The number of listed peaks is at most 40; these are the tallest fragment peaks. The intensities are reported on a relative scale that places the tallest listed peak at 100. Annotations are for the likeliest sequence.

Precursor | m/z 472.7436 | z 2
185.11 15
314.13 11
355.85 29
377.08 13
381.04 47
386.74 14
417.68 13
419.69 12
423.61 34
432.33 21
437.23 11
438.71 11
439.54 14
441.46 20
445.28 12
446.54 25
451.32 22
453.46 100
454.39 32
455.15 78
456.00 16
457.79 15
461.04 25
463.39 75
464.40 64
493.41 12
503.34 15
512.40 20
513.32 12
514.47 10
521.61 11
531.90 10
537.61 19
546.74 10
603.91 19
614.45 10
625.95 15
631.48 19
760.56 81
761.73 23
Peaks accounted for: y6 760.56 | parent-H2O^2 463.39 | y6^2 381.04 | y6 iso1 761.73 | y3 432.33 | y5 631.48 | y4 503.34 | b2 185.11 | b3 314.13 | y5-NH3 or a6 614.45
Shortlist:
* AIEQAEQR (confident, 99%)
PTMs: none
Calculated monoisotopic mass: 943.4723 Da
Precursor mass error: +0.4 ppm
Explained intensity: 31%
Bond coverage: 4 of 7
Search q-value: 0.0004

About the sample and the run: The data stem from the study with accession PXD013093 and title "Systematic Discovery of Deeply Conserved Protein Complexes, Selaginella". Biological source: Selaginella moellendorffii. Experimental condition: run type: fraction series; material: green tissue; extract: native protein extract, size exclusion chromatography; fraction: SEC fraction 05. The digestion used trypsin. Acquisition was done on Orbitrap Fusion Lumos. Fragments were measured at unit resolution, so match them within 0.5 m/z.